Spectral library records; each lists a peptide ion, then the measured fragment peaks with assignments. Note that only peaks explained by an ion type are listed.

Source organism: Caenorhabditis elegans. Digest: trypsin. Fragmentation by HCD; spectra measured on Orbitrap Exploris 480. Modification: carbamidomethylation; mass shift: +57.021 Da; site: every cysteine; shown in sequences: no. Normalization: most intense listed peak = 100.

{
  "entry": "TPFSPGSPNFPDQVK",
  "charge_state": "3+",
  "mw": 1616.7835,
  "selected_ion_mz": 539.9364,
  "peaks": {"120.080": [100.0, "immonium F"], "129.102": [17.3, "y1-H2O"], "130.086": [7.8, "y1-NH3"], "147.112": [12.9, "y1"], "155.081": [3.5, "PG internal"], "171.112": [7.1, "a2"], "185.091": [4.3, "SP internal"], "199.107": [7.0, "b2"], "212.102": [21.8, "PN internal"], "235.106": [6.9, "FS internal"], "242.112": [5.6, "SPG internal"], "245.128": [4.2, "PF internal"], "246.179": [3.3, "y2"], "293.662": [15.8, "y5²⁺"], "314.151": [4.1, "PFS-H2O internal"], "332.160": [5.1, "PFS internal"], "341.142": [22.0, "PDQ internal"], "346.175": [5.1, "b3"], "356.230": [3.8, "y3-H2O"], "357.212": [7.3, "y3-NH3"], "374.237": [5.2, "y3"], "433.207": [13.6, "b4"], "440.209": [11.9, "PDQV internal"], "453.209": [8.2, "PGSPN internal"], "464.232": [9.4, "y8-NH3²⁺"], "472.745": [7.2, "y8²⁺"], "486.234": [3.7, "PFSPG internal"], "489.261": [16.3, "y4"], "586.315": [69.4, "y5"], "646.315": [3.6, "a7"], "656.299": [19.7, "b7-H2O"], "674.308": [18.8, "b7"], "733.380": [14.6, "y6"], "847.427": [9.3, "y7"], "867.403": [4.8, "b9-H2O"], "885.400": [12.3, "b9"], "927.454": [5.5, "y8-NH3"]}
}
ID confidence: 0.99

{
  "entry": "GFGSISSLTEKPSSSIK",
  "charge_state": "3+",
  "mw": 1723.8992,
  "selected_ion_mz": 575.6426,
  "peaks": {"120.080": [82.8, "immonium F"], "129.101": [35.9, "y1-H2O"], "130.086": [8.4, "y1-NH3"], "145.060": [4.7, "GS internal"], "147.113": [22.4, "y1"], "173.126": [5.7, "SI-CO internal"], "177.101": [100.0, "a2"], "201.122": [7.7, "SI internal"], "205.097": [20.4, "b2"], "215.138": [8.5, "LT internal"], "262.116": [5.8, "b3"], "545.306": [4.7, "y10²⁺"], "569.969": [8.5, "parent-NH3³⁺"], "618.347": [21.9, "y6"], "632.338": [36.3, "y12²⁺"], "688.885": [11.9, "y13²⁺"], "746.429": [7.5, "y7"], "751.904": [10.7, "y15-H2O²⁺"], "760.911": [52.2, "y15²⁺"], "875.483": [9.6, "y8"], "976.526": [22.0, "y9"], "1089.602": [9.9, "y10"], "1176.636": [6.2, "y11"], "1263.685": [7.6, "y12"]}
}
ID confidence: 0.99

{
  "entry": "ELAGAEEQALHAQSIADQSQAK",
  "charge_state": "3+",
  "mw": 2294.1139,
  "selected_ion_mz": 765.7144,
  "peaks": {"129.065": [17.6, "AG internal"], "129.102": [9.8, "y1-H2O"], "147.112": [6.0, "y1"], "200.103": [8.9, "QA internal"], "201.087": [8.4, "AE internal"], "215.138": [100.0, "a2"], "218.150": [7.4, "y2"], "225.123": [16.8, "b2-H2O"], "243.133": [42.2, "b2"], "258.109": [7.3, "EQ internal"], "296.159": [26.8, "b3-H2O"], "314.171": [5.9, "b3"], "329.146": [11.8, "EQA internal"], "353.180": [31.3, "b4-H2O"], "424.221": [8.9, "b5-H2O"], "433.238": [13.3, "y4"], "458.187": [5.4, "AEEQ internal"], "561.298": [15.3, "y5"], "642.312": [18.3, "y12²⁺"], "676.322": [12.5, "y6"], "698.867": [8.5, "y13²⁺"], "734.371": [14.8, "y14²⁺"], "789.904": [10.5, "y15-NH3²⁺"], "798.415": [8.8, "y15²⁺"], "853.939": [7.3, "y16-H2O²⁺"], "854.436": [10.1, "y16-H2O²⁺ M+1"], "860.454": [6.2, "y8"], "862.927": [30.1, "y16²⁺"], "918.460": [11.7, "y17-H2O²⁺"], "918.950": [12.9, "y17-NH3²⁺"], "927.451": [43.9, "y17²⁺"], "947.471": [14.1, "y9"], "962.969": [15.5, "y18²⁺"], "963.467": [21.1, "y18²⁺ M+1"], "991.477": [49.2, "y19²⁺"], "1018.498": [6.7, "y20-NH3²⁺"], "1027.001": [54.0, "y20²⁺"], "1058.518": [5.2, "y10-NH3"], "1075.550": [8.9, "y10"], "1146.567": [21.7, "y11"], "1283.621": [23.3, "y12"], "1396.726": [6.4, "y13"]}
}
ID confidence: 0.99